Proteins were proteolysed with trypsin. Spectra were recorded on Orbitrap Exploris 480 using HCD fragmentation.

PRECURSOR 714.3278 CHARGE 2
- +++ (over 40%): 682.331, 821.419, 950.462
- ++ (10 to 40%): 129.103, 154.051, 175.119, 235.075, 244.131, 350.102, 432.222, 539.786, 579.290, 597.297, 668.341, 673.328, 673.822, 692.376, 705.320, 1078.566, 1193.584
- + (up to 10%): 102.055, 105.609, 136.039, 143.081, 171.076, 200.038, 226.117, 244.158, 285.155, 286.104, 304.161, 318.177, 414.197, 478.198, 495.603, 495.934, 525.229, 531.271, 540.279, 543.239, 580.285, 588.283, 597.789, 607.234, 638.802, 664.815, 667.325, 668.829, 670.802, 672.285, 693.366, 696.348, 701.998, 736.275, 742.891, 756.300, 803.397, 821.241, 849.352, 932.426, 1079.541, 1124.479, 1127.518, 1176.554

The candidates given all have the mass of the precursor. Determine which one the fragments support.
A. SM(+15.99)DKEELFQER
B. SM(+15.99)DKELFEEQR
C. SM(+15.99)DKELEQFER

A. Matching b and y ions: 18 for A, 13 for B and 16 for C.

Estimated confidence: almost certain
Fragment ions: 175.119 = y(1), 304.161 = y(2), 432.222 = y(3), 579.290 = y(4), 692.376 = y(5), 821.419 = y(6), 950.462 = y(7), 1078.566 = y(8), 539.786 = y(8)^2, 1193.584 = y(9), 597.297 = y(9)^2, 670.802 = y(10)^2, 235.075 = b(2), 350.102 = b(3), 478.198 = b(4), 607.234 = b(5), 736.275 = b(6), 1124.479 = b(9), 803.397 = y(6)-H2O, 531.271 = y(8)-NH3^2, 1176.554 = y(9)-NH3, 588.283 = y(9)-H2O^2, 171.076 = b(2)-CH4SO, 286.104 = b(3)-CH4SO, 414.197 = b(4)-CH4SO, 543.239 = b(5)-CH4SO, 672.285 = b(6)-CH4SO, 682.331 = precursor-CH4SO^2, 705.320 = precursor-H2O^2, 244.131 = int DK, 102.055 = immonium E